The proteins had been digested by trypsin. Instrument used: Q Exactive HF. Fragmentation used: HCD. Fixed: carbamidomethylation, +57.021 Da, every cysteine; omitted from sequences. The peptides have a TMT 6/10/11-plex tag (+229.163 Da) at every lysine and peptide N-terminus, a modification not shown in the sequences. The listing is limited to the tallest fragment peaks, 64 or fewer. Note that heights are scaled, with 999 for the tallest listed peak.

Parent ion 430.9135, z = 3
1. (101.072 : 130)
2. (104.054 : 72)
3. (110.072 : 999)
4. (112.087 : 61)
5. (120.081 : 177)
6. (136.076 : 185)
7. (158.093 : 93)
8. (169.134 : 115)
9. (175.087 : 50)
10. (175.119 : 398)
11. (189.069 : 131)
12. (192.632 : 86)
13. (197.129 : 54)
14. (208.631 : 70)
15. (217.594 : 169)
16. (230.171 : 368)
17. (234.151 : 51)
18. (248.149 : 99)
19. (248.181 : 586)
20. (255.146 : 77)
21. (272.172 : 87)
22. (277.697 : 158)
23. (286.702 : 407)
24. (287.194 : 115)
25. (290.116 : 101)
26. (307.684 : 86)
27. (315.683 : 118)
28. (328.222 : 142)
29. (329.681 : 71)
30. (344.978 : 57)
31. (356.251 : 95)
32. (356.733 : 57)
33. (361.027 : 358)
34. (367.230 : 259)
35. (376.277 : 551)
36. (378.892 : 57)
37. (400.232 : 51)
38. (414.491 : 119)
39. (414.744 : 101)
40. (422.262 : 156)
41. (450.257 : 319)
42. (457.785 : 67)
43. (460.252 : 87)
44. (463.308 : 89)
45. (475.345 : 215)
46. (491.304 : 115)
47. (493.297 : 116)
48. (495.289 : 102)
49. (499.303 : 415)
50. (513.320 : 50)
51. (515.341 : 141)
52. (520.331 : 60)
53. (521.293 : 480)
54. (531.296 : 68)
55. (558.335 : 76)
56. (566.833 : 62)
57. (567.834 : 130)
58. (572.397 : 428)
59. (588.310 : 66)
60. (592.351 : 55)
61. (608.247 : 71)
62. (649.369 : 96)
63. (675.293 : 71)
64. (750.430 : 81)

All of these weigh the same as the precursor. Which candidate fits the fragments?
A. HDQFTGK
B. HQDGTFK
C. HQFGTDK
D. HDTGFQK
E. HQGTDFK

C.

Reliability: 99%
Identified fragments: immonium H at 110.07; y1 at 376.28; cleaved tag at 230.17; b1 at 367.23; immonium F at 120.08; immonium Q at 101.07; y2 at 491.30; b2 at 495.29; b2^2 at 248.15; y4 at 649.37; y3 at 592.35